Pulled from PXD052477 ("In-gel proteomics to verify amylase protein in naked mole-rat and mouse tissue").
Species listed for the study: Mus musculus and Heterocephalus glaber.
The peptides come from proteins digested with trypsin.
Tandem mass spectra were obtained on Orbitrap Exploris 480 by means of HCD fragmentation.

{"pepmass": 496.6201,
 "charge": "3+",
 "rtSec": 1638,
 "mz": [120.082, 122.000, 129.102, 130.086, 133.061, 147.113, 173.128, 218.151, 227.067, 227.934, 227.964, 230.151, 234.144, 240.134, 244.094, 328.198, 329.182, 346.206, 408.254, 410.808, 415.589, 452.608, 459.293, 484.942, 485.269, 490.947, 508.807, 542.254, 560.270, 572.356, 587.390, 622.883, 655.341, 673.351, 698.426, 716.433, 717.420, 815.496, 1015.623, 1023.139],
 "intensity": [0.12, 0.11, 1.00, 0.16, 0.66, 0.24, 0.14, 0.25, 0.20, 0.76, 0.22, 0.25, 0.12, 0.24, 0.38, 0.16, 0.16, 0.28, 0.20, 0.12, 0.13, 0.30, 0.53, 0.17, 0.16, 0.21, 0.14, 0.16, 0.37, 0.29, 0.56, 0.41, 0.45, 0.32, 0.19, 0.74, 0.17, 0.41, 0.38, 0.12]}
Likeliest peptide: DQTKSIVEKIQAK
Assignment confidence: 99%
Monoisotopic mass: 1486.8355 Da
Error: +2.0 ppm
Explained intensity: 70%
Bonds covered: 11 of 12
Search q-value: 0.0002
Precursor neutral mass: 1486.838 Da
Marked peaks:
  147.113 y1
  218.151 y2
  346.206 y3
  459.293 y4
  230.151 y4^2+
  587.390 y5
  716.433 y6
  815.496 y7
  408.254 y7^2+
  1015.623 y9
  572.356 y10^2+
  622.883 y11^2+
  415.589 y11^3+
  244.094 b2
  560.270 b5
  673.351 b6
  129.102 y1-18
  130.086 y1-17
  328.198 y3-18
  329.182 y3-17
  698.426 y6-18
  227.067 b2-17
  542.254 b5-18
  655.341 b6-18
  490.947 p-17^3+